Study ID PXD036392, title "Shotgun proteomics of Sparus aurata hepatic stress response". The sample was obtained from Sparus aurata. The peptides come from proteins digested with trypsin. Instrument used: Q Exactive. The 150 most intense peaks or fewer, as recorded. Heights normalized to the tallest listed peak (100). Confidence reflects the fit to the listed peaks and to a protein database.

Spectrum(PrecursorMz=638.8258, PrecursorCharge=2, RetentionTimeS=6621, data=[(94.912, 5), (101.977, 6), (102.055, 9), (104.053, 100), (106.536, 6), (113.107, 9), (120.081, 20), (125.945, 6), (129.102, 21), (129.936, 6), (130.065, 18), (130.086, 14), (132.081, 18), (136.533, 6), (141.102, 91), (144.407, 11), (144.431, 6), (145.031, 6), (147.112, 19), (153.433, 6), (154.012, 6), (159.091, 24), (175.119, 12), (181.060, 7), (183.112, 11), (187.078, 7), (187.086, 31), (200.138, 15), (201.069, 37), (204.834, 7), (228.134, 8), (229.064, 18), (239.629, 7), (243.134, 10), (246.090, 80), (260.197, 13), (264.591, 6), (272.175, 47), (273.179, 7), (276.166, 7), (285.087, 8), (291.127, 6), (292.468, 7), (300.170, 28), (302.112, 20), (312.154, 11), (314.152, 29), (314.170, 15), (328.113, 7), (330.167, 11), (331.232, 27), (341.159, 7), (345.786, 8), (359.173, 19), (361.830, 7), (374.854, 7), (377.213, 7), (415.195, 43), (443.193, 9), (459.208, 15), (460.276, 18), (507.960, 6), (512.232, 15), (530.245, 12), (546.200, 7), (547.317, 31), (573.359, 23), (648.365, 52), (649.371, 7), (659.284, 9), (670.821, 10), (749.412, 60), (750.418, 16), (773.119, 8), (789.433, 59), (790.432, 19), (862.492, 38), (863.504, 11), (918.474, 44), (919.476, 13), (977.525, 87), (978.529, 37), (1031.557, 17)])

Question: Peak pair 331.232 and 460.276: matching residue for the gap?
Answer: That is a gap of 129.044, so it matches glutamate (E) (residue mass 129.043).

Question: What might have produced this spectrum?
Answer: MNLESEIEALK
Confidence: very strong

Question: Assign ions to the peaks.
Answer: 104.053 M immonium, 246.090 b2+, 789.433 y7+, 918.474 y8+, 331.232 y3+, 573.359 y5+, 129.102 y1-H2O+, 790.432 y7+ M+1, 147.112 y1+, 359.173 b3+, 229.064 b2-NH3+, 460.276 y4+, 1031.557 y9+, 314.170 int IEA, 459.208 int LESE, 130.086 y1-NH3+, 260.197 y2+, 919.476 y8+ M+1, 330.167 int LES, 312.154 int LES-H2O, 102.055 E immonium, 341.159 b3-H2O+
Likely interfering peptide: LWDLTTGLTTR [z=2] - 175.119 y1+, 276.166 y2+, 300.170 b2+, 377.213 y3+, 415.195 b3+, 547.317 y5+, 648.365 y6+, 749.412 y7+, 862.492 y8+, 977.525 y9+